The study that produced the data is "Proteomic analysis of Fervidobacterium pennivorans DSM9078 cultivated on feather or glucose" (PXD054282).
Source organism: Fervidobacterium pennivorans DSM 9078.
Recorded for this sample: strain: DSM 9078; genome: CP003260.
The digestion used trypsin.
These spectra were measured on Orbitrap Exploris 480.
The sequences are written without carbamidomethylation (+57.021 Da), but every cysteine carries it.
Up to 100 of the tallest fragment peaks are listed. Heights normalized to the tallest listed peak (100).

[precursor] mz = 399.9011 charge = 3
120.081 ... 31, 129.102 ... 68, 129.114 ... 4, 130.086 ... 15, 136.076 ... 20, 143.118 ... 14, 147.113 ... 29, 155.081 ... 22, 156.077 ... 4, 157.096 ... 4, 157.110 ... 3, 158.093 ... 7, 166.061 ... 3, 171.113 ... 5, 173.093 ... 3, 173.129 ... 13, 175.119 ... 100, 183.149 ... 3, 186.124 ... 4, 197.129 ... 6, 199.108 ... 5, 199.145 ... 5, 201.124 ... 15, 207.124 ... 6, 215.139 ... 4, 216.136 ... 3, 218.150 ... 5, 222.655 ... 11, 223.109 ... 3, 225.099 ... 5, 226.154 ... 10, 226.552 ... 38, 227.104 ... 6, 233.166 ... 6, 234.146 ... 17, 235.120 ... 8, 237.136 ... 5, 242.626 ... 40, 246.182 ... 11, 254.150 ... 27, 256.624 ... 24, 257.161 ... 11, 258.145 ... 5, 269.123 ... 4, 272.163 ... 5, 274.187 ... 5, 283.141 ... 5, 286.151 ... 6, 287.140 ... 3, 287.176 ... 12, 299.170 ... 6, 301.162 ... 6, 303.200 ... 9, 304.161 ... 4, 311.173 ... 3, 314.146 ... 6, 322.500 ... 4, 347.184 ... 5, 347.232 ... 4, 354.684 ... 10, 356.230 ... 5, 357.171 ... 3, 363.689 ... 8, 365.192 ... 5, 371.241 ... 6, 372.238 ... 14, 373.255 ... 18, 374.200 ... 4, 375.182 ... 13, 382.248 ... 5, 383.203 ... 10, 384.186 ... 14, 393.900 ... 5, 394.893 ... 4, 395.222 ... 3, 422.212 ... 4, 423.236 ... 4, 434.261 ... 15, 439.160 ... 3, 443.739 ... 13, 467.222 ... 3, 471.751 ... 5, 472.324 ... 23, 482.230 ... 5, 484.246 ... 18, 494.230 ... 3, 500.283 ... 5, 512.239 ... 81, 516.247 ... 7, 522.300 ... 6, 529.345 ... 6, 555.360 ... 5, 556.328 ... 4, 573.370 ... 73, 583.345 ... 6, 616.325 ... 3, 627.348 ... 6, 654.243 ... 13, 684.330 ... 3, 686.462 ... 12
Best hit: RMSHITVVVR (firm, 99%)
Elemental formula: C51H92N18O13S; Bonds covered: 7 of 9; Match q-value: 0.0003; Protein's organism: Fervidobacterium pennivorans; Measured neutral mass: 1196.681 Da
Matched peaks: 175.119 y1, 274.187 y2, 373.255 y3, 472.324 y4, 573.370 y5, 686.462 y6, 375.182 b3, 512.239 b4, 256.624 b4++, 363.689 b6++, 157.110 y1-H2O, 158.093 y1-NH3, 257.161 y2-NH3, 356.230 y3-NH3, 555.360 y5-H2O, 357.171 b3-H2O, 494.230 b4-H2O, 304.161 b5-H2O++, 354.684 b6-H2O++, 129.114 a1, 347.184 a3, 484.246 a4, 393.900 precursor-H2O+++